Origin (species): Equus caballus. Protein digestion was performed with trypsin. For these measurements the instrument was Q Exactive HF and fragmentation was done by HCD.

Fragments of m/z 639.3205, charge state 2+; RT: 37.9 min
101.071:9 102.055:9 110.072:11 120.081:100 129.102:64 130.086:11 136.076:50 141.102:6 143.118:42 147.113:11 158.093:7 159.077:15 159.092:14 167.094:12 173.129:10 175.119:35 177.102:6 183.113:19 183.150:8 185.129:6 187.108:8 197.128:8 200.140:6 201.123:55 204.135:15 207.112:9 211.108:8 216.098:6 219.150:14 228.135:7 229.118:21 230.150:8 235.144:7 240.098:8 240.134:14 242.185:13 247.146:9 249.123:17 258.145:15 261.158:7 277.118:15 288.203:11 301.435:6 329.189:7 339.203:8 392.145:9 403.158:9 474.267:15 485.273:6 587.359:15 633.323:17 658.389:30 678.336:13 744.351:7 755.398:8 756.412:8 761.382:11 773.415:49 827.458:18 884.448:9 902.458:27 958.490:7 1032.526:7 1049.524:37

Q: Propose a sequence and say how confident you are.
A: EVFEDALE[+57.0215]IR
Posterior probability: 0.90
Other contenders: none in contention

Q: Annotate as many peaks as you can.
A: y1 (175.119) | y2 (288.203) | y3 (474.267) | y5 (658.389) | y6 (773.415) | y7 (902.458) | y8 (1049.524) | b2 (229.118) | y1-NH3 (158.093) | y6-H2O (755.398) | y7-H2O (884.448) | b2-H2O (211.108) | a1 (102.055) | a2 (201.123) | int. AL (185.129) | int. VF-CO (219.150) | int. VF (247.146) | int. FE-CO (249.123) | int. FE (277.118) | int. FED (392.145) | immonium F (120.081)

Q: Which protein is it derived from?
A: Nucleolin (NCL, F6X3K0), residues 433 to 442.